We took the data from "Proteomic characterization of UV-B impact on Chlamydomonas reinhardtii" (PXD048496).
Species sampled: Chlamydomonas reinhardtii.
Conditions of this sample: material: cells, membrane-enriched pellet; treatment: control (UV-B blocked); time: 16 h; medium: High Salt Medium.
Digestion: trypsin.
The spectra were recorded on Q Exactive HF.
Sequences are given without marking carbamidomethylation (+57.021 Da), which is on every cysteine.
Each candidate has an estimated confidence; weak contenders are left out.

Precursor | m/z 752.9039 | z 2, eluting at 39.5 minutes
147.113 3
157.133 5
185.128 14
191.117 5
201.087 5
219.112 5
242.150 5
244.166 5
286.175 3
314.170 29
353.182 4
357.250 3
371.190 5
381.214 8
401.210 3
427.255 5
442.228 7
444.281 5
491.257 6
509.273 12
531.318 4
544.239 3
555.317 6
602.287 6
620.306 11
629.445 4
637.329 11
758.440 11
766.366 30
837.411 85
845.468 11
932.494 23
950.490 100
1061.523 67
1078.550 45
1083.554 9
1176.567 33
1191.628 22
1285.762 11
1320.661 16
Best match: IAELQLAEQQSFK
Match probability: 0.99
Elemental formula: C67H109N17O22
Error: -0.0 ppm
Explained intensity: 82%
Cleavages seen: 10 of 12
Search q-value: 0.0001
Taxon: Chlamydomonas reinhardtii
Neutral mass: 1503.793 Da
Residues whose order the peaks leave open: I1-A2, S11-F12
What each peak is:
147.113: y1
381.214: y3
509.273: y4
637.329: y5
766.366: y6
837.411: y7
950.490: y8
1078.550: y9
1191.628: y10
1320.661: y11
185.128: b2
314.170: b3
427.255: b4
555.317: b5
491.257: y4-H2O
620.306: y5-NH3
932.494: y8-H2O
1061.523: y9-NH3
157.133: a2
286.175: a3
201.087: int AE
242.150: int LQ
353.182: int ELQ-H2O
371.190: int ELQ
442.228: int AELQ